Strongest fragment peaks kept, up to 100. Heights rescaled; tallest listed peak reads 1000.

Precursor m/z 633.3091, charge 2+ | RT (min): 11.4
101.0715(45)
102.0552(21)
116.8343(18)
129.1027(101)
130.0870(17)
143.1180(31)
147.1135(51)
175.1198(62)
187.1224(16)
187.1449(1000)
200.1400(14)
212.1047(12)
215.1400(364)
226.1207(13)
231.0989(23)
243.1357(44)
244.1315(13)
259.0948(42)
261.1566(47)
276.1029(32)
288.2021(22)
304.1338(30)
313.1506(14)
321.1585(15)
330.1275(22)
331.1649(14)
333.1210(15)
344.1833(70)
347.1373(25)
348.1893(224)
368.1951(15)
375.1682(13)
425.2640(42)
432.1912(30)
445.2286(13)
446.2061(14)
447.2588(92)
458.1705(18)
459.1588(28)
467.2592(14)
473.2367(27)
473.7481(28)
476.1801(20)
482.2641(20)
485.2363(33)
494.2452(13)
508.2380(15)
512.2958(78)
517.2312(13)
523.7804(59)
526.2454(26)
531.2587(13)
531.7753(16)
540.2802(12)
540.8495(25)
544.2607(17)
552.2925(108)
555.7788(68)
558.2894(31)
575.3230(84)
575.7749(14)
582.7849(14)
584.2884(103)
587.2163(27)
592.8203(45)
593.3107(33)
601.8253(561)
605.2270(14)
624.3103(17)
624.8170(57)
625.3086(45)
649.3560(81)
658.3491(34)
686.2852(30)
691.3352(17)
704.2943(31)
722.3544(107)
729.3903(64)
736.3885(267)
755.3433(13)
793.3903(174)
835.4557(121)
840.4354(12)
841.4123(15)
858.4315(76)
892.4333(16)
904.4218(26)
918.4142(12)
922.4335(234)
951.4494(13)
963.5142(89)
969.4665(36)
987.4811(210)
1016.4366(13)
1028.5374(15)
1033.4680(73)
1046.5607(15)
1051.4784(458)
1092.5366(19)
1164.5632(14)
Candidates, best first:
1. TLEEAM[Oxidation]QVSNK, probability 99%
Mods: oxidation on M6 | Mass error: +5.3 ppm | Bond coverage: 10 of 10 | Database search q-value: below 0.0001 | Precursor neutral mass: 1264.604 Da
Annotation:
a2	187.1449
y9	1051.4784
b2	215.1400
y8	922.4335
y3	348.1893
y9-CH4SO	987.4811
y7	793.3903
y6	722.3544
y1-H2O	129.1027
y4	447.2588
y5	575.3230
y8-CH4SO	858.4315
y9-H2O	1033.4680
b3	344.1833
y7-CH4SO	729.3903
y1	147.1135
y2	261.1566
immonium Q	101.0715
internal LE	243.1357
internal EE	259.0948
internal M[Oxidation]Q	276.1029
y5-NH3	558.2894
y8-H2O	904.4218
y9(2+)	526.2454
internal AM[Oxidation]Q	347.1373
internal EE-CO	231.0989
immonium E	102.0552
internal EAM[Oxidation]Q	476.1801
y1-NH3	130.0870
b5	544.2607
y3-NH3	331.1649
y10	1164.5632
internal AM[Oxidation]QV	446.2061
y10(2+)	582.7849
y9-CH4SO(2+)	494.2452
y2-NH3	244.1315

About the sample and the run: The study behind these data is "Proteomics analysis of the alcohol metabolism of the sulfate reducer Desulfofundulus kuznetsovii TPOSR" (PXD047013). The material is from Desulfofundulus sp. TPOSR. Sample conditions: strain: TPOSR (DSM 110707); genome: GCF_011393055.1; material: cells; treatment: lactate (20 mM) as electron donor; time: mid-exponential phase. Digestion was done with trypsin. Instrument: Orbitrap Exploris 480, HCD.